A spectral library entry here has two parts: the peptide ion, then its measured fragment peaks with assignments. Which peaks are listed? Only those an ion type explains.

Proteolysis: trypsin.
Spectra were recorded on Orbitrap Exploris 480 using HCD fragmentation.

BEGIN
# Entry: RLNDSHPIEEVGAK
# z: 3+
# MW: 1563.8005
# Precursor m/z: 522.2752
MZ	RelativeIntensity	label
110.071	8806	imm(H)
129.102	9999	y1-H2O
130.086	2509	y1-NH3
147.113	4101	y1
218.149	1092	y2
362.177	1063	b6++
421.731	2964	y8++
499.261	1791	b4
503.292	999	y5
568.287	1120	b5-H2O
586.295	1847	b5
596.294	1148	b10++
632.320	1374	y6
723.351	3570	b6
745.397	1667	y7
802.408	865	b7-H2O
842.465	3337	y8
END
How sure: 0.99

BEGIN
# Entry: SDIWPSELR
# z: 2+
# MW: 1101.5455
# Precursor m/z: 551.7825
MZ	RelativeIntensity	label
102.055	384	imm(E)
159.091	4355	imm(W)
175.071	327	a2
175.119	1057	y1
203.065	686	b2
288.154	293	a3
288.203	695	y2
301.170	305	y5++
316.150	1410	b3
385.695	373	y6-NH3++
502.225	871	b4
504.277	376	y4
584.307	276	y5-NH3
601.329	9999	y5
787.409	3310	y6
900.492	419	y7
END
How sure: 0.99

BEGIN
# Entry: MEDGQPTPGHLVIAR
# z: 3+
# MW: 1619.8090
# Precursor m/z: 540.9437
MZ	RelativeIntensity	label
101.071	1965	imm(Q)
102.055	2174	imm(E)
104.053	9999	imm(M)
110.071	1485	imm(H)
175.119	1113	y1
233.095	6054	a2
246.154	525	y2
261.090	4868	b2
292.140	540	PGH internal
301.114	2719	DGQ internal
353.183	1297	PTPG internal
354.731	505	y6++
359.239	832	y3
376.119	1330	b3
430.155	552	EDGQ internal
431.766	4350	y8++
458.311	1850	y4
482.292	740	y9++
521.815	779	y10-H2O++
522.314	838	y10-H2O++ M+1
530.817	1741	y10++
561.202	541	b5
571.394	1953	y5
586.335	569	y11-NH3++
680.874	868	y13++
765.469	817	y7
862.528	8612	y8
963.566	964	y9
1060.627	5654	y10
END
How sure: 0.99